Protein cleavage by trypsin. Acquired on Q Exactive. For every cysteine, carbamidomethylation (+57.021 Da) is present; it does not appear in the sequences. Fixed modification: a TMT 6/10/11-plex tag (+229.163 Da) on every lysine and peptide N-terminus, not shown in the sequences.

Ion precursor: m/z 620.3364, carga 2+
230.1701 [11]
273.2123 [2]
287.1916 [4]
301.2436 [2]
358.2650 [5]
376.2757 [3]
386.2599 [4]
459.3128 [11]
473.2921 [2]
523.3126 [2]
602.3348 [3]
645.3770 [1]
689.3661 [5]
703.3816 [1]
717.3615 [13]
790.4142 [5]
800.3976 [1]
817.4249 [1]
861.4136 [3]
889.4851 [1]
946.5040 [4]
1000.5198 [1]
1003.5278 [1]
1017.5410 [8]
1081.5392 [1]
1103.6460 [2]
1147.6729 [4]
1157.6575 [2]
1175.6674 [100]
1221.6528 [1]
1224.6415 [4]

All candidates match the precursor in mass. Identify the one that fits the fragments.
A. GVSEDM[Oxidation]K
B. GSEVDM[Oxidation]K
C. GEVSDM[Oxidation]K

The answer is A. Matched ions (b and y): 7 for A, 5 for B and 5 for C.

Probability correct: 99%
Peak labels:
* 376.2757 = y1
* 523.3126 = y2
* 287.1916 = b1
* 386.2599 = b2
* 473.2921 = b3
* 602.3348 = b4
* 717.3615 = b5
* 459.3128 = y2-CH4SO
* 703.3816 = y4-CH4SO
* 790.4142 = y5-CH4SO
* 889.4851 = y6-CH4SO
* 800.3976 = b6-CH4SO
* 358.2650 = a2
* 689.3661 = a5
* 230.1701 = whole tag